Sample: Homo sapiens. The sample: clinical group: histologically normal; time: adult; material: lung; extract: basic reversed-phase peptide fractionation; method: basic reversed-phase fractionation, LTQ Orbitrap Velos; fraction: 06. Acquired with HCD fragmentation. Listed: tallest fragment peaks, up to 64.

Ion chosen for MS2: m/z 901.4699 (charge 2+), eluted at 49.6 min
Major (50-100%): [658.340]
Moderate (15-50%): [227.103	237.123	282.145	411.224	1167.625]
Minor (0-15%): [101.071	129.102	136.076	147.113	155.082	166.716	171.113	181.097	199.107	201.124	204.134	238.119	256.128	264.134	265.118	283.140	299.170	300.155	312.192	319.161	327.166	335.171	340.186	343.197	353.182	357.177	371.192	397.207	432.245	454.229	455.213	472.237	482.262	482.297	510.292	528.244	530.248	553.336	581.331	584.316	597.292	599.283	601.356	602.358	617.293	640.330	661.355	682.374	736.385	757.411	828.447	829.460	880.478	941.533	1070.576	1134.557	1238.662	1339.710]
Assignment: TYPTTAPEIAVPELDGK
Match probability: 99%
Molecular formula: C81H128N18O28; Theoretical neutral mass: 1800.9145 Da; Precursor mass error: +5.9 ppm; Matched intensity: 81%; Cleavages seen: 13 of 16
Assigned peaks: y1-H2O = 129.102, immonium Y = 136.076, y1 = 147.113, internal AV = 171.113, internal PT-H2O = 181.097, internal PT = 199.107, y2 = 204.134, internal PE = 227.103, a2 = 237.123, b2 = 265.118, internal PTT-H2O = 282.145, internal PTT = 300.155, y3 = 319.161, internal PEI = 340.186, internal PTTA = 371.192, internal AVPE = 397.207, internal APEI = 411.224, y4 = 432.245, internal PELD = 455.213, internal PEIAV = 510.292, y11(2+) = 584.316, internal PTTAPE = 597.292, b6-H2O = 617.293, y6-H2O = 640.330, y6 = 658.340, y13-H2O(2+) = 661.355, y7 = 757.411, y8 = 828.447, y9 = 941.533, y10 = 1070.576, y11 = 1167.625, y12 = 1238.662, y13 = 1339.710